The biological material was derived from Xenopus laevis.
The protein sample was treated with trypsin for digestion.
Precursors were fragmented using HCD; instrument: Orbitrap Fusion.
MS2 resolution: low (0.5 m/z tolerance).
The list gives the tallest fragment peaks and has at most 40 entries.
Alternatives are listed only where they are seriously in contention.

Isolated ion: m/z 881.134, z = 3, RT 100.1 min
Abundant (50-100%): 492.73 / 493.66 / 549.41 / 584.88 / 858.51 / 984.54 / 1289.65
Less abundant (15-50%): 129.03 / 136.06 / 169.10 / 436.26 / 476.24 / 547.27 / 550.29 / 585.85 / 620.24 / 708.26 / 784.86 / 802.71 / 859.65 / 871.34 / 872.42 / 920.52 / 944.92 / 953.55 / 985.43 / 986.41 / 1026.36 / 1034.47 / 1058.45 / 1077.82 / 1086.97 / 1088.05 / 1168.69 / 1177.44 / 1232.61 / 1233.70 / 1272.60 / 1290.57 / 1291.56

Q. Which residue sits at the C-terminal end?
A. K, that is, lysine.

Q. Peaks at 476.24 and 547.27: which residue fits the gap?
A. Spacing 71.03 -> alanine (A), residue mass 71.04.

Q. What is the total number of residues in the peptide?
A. 25 amino acid residues.

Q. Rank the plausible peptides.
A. {"M(+15.99)RYVAAYLLAALGGTESPTIADLTK": "99%"}

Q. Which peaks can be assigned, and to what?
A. 492.73 b8++, 549.41 b9++, 584.88 b10++, 984.54 b8, 1289.65 y13, 858.51 y8, 871.34 b7, 436.26 b7++, 1232.61 y12, 1290.57 y13 isotope, 1233.70 y12 isotope, 136.06 Y immonium, 985.43 b8 isotope, 620.24 b5-NH3 or b11++, 872.42 b7 isotope, 129.03 y1-H2O, 547.27 y5, 859.65 y8 isotope, 708.26 b6, 1168.69 b10, 476.24 y4, 784.86 b15++, 1272.60 y13-NH3

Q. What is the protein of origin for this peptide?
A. Large ribosomal subunit protein P2 (XELAEV_18022105mg, A0A974D4D1), residues 1 to 25; it is shared, with other genes numbering 1.

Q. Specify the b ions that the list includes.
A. b6, b7, b8, b9, b10 and b15.